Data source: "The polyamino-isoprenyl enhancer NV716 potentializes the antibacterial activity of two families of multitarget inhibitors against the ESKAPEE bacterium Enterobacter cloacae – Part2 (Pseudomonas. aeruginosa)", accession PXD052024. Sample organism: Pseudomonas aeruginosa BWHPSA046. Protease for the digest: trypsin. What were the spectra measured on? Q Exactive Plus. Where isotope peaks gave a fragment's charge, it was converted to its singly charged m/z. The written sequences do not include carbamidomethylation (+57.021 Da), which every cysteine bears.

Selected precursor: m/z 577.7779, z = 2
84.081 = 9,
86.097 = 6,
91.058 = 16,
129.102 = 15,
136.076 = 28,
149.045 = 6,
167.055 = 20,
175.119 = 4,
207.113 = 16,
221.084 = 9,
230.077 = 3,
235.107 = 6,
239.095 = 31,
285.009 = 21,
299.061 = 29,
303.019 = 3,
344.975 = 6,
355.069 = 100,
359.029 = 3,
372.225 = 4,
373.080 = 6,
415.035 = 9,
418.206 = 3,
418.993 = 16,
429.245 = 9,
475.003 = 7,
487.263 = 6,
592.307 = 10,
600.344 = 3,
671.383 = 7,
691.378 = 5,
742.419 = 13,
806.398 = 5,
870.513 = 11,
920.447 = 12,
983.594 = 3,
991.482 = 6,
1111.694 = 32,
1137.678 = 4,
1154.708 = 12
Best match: YANDVYGPQK
Chance of being right: 99%
Alternative assignments: nothing close
Calculated monoisotopic mass: 1153.5404 Da | Matched intensity: 24% | Backbone bonds with an ion: 7 of 9 | Protein's organism: Pseudomonas aeruginosa | Order not shown by the fragments: P8-K10
Assigned peaks:
* 84.081 = immonium K-NH3
* 129.102 = y1-H2O+
* 136.076 = immonium Y
* 207.113 = a2+
* 235.107 = b2+
* 372.225 = y3+
* 429.245 = y4+
* 592.307 = y5+
* 691.378 = y6+
* 806.398 = y7+
* 920.447 = y8+
* 991.482 = y9+